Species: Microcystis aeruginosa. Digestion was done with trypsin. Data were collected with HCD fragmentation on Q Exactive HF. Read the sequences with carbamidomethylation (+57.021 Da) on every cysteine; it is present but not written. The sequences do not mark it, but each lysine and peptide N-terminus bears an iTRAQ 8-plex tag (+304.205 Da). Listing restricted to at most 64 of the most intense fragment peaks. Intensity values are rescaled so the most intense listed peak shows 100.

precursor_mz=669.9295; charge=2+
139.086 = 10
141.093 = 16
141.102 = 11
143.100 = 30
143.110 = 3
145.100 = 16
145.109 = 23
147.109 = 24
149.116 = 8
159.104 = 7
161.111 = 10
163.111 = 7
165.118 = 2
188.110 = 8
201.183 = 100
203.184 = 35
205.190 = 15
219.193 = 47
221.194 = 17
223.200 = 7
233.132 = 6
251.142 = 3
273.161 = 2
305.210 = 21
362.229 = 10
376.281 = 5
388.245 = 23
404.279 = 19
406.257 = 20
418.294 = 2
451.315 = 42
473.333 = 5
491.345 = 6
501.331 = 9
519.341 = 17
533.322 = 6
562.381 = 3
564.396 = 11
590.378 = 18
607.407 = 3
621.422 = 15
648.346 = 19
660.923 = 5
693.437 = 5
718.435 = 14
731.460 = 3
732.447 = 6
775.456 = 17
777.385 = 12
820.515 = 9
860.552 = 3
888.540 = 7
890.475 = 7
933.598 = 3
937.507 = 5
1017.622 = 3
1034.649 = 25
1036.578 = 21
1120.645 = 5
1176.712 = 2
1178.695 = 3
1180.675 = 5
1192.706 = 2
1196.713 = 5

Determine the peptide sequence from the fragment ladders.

With m/z 669.9295 and charge 2+, the precursor has a neutral mass of 1337.844 Da.

Beginning at water plus a proton (19.018), read the y ions from the C-terminus:
y1 451.315: +432.297 = K(+304.21)
y2 564.396: +113.081 = L/I
y3 621.422: +57.026 = G
y5 820.515: +199.093 = tentatively A + Q, order unknown
y6 933.598: +113.083 = L/I
Going from the last y ion to the whole peptide (MH+): 405.25 = T with the terminal +304.21

With a proton (1.007) as the starting point, the b ladder from the N-terminus reads:
b1 406.257: +405.250 = T with the terminal +304.21
b2 519.341: +113.084 = L/I
b3 590.378: +71.037 = A
b4 718.435: +128.057 = Q
b5 775.456: +57.021 = G
b6 888.540: +113.084 = L/I
Gap from the last b ion to MH+ - H2O: 432.30 = K(+304.21)

Spectrum assigned to TLAQGLK (calc. 1337.849 Da). Note that the steps do not separate L from I.

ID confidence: very high, 99%
Peak labels: 451.315 = y1 | 305.210 = cleaved tag | 406.257 = b1 | 590.378 = b3 | 519.341 = b2 | 775.456 = b5 | 621.422 = y3 | 718.435 = b4 | 564.396 = y2 | 820.515 = y5 | 501.331 = b2-H2O | 888.540 = b6 | 491.345 = a2 | 732.447 = y4-NH3 | 660.923 = prec-H2O²⁺ | 933.598 = y6 | 562.381 = a3